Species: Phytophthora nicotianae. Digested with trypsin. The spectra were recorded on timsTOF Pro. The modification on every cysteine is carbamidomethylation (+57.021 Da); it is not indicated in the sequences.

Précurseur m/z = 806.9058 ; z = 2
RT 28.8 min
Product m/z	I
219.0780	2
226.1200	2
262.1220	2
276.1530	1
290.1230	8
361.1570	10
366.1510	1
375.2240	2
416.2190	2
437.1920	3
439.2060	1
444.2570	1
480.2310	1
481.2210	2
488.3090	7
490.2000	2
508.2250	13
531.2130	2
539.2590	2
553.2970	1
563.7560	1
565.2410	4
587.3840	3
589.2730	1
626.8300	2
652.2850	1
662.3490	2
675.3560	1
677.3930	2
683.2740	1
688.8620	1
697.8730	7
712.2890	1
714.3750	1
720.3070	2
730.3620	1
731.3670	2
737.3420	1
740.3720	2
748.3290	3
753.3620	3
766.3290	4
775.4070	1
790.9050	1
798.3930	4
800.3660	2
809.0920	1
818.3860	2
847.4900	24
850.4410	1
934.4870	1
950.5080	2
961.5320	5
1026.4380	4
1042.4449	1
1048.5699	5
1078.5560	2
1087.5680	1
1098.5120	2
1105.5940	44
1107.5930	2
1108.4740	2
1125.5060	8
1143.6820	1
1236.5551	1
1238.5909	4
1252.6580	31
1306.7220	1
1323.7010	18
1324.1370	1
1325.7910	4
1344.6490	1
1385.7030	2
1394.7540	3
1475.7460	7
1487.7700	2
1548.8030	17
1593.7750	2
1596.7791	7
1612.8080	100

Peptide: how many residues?
15 residues.

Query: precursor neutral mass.
M = (m/z − 1.00728) × 2 = 1611.797 Da.

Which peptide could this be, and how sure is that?
M[Oxidation]AAAFGSNPYVIVEK [high]

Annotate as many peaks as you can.
y_2: 276.1530
y_3: 375.2240
y_4: 488.3090
y_5: 587.3840
y_7: 847.4900
y_8: 961.5320
y_9: 1048.5699
y_10: 1105.5940
y_10++: 553.2970
y_11: 1252.6580
y_11++: 626.8300
y_12: 1323.7010
y_12++: 662.3490
y_13: 1394.7540
y_13++: 697.8730
b_2: 219.0780
b_4: 361.1570
b_5: 508.2250
b_6: 565.2410
b_7: 652.2850
b_8: 766.3290
b_10: 1026.4380
b_11: 1125.5060
b_12: 1238.5909
y_10-H2O: 1087.5680
y_13-H2O++: 688.8620
b_3-CH4SO: 226.1200
b_11-NH3: 1108.4740
a_3: 262.1220
a_5: 480.2310
p-NH3++: 798.3930
p: 1612.8080